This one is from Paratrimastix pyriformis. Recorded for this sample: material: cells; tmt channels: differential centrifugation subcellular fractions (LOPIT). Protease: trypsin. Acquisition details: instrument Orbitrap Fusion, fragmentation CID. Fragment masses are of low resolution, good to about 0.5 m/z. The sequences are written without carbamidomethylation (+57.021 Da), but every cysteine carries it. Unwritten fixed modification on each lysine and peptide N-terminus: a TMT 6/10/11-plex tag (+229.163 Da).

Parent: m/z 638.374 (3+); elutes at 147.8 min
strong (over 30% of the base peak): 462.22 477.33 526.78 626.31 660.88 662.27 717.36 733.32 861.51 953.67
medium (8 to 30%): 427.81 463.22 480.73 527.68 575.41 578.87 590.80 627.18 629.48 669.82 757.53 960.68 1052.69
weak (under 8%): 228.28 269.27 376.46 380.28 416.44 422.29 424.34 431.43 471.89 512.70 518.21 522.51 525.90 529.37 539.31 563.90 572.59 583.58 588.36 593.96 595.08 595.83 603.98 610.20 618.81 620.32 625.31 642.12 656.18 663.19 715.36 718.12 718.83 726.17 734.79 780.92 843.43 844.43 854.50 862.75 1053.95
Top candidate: VSIIDPVVQASLPW[+3.9949]R (85%) or none of these (15%)
PTMs: oxidation to kynurenine on W14
Chemical formula: C85[13C]4H146N21[15N]O24
Share of listed intensity explained: 79%
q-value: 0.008
Precursor neutral mass: 1912.100 Da
What each peak is:
* 416.44 = b2
* 427.81 = b6++
* 431.43 = y7++
* 462.22 = y3
* 463.22 = y3 iso1
* 477.33 = b7++
* 480.73 = y8++
* 526.78 = b8++
* 529.37 = b3
* 575.41 = y4
* 578.87 = y10++
* 590.80 = b9++
* 626.31 = b10++
* 660.88 = b11-H2O++
* 662.27 = y5
* 663.19 = y5 iso1
* 669.82 = b11++
* 733.32 = y6
* 757.53 = b5
* 854.50 = b6
* 861.51 = y7
* 953.67 = b7
* 960.68 = y8
* 1052.69 = b8